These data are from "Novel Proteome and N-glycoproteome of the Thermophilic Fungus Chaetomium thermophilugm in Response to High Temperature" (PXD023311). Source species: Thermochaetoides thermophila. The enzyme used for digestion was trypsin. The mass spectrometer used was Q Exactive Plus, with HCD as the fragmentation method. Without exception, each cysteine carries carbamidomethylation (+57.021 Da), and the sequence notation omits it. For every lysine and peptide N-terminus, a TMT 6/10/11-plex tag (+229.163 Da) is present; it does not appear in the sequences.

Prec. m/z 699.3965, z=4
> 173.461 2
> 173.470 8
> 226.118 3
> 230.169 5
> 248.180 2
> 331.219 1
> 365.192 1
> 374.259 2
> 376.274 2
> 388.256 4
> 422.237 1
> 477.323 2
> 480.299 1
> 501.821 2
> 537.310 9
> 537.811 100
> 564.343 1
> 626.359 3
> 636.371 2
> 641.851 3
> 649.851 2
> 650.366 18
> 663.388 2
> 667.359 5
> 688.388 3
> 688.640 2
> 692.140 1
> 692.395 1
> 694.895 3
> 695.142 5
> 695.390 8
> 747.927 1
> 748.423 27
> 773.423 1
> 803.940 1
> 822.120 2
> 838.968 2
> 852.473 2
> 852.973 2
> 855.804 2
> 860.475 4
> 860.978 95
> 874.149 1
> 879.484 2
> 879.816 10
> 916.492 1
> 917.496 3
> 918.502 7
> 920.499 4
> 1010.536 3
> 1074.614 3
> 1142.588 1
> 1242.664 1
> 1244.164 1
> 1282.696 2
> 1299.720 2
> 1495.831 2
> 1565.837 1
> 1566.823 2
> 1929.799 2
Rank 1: TSKPSDPQPVPQRPNTETK (very high, 99%)
Mods: only the fixed ones
Elemental formula: C113[13C]12H207N30[15N]3O38
Theoretical neutral mass: 2793.5593 Da
Error: -0.9 ppm
Matched intensity: 78%
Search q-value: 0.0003
Observed mass: 2793.557 Da
Order not fixed by the main ion series: S2-K3, P4-S5, P7-Q8, P9-V10, P11-Q12, P14-E17
Annotated peaks:
m/z 376.274: y1
m/z 477.323: y2
m/z 918.502: y6
m/z 1010.536: y16 2+
m/z 822.120: y18 3+
m/z 331.219: b1
m/z 388.256: b3 2+
m/z 480.299: b5 2+
m/z 1074.614: b6
m/z 537.811: b6 2+
m/z 1299.720: b8
m/z 650.366: b8 2+
m/z 1495.831: b10
m/z 748.423: b10 2+
m/z 860.978: b12 2+
m/z 626.359: b13 3+
m/z 773.423: b17 3+
m/z 803.940: y12-NH3 2+
m/z 1282.696: b8-NH3
m/z 641.851: b8-NH3 2+
m/z 852.473: b12-NH3 2+
m/z 694.895: p-H2O 4+
m/z 695.142: p-NH3 4+
m/z 226.118: internal PQ
m/z 422.237: internal PQPV
m/z 230.169: tag ion
m/z 695.390: p-NH3 4+ M+1
m/z 852.973: b12-NH3 2+ M+1